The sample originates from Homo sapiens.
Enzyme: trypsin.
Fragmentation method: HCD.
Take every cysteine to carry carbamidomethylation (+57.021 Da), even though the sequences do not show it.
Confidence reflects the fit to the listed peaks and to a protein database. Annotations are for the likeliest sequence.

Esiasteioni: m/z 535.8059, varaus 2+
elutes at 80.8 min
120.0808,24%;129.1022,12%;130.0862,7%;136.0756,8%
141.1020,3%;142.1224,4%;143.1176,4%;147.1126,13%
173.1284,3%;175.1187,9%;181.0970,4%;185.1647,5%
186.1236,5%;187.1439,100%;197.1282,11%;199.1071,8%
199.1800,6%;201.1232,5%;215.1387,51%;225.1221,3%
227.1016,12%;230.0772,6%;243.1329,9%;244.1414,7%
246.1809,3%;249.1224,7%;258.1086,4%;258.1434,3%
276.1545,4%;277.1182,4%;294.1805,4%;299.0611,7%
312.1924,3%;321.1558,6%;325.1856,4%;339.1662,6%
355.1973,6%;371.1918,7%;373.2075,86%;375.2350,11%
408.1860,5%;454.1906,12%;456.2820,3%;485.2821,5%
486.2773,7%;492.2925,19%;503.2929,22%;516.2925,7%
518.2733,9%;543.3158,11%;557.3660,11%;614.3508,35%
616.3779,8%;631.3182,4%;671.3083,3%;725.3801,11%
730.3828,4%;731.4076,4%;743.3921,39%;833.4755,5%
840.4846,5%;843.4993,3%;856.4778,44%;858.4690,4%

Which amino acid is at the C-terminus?
Residue: lysine (K).

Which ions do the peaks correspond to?
y1-H2O+ = 129.1022, y1-NH3+ = 130.0862, y1+ = 147.1126, a2+ = 187.1439, b2-H2O+ = 197.1282, int PQ[+0.9840]-CO = 199.1071, b2+ = 215.1387, int IE-H2O = 225.1221, int PQ[+0.9840] = 227.1016, int IE = 243.1329, int EAG = 258.1086, y2-H2O+ = 258.1434, y2+ = 276.1545, y3-H2O+ = 355.1973, int IEAG = 371.1918, y3+ = 373.2075, y9++ = 485.2821, y5+ = 543.3158, y6+ = 614.3508, y7-H2O+ = 725.3801, y7+ = 743.3921, y8+ = 856.4778

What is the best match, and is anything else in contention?
TLIEAGLPQ[+0.9840]K - high, 99%

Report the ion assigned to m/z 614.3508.
Peak m/z 614.3508 -> y6+: the last 6 residues (AGLPQK), charge 1+.

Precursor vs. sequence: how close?
m/z calculated: 535.8082. Resulting error: -4.4 ppm.

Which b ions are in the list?
b2.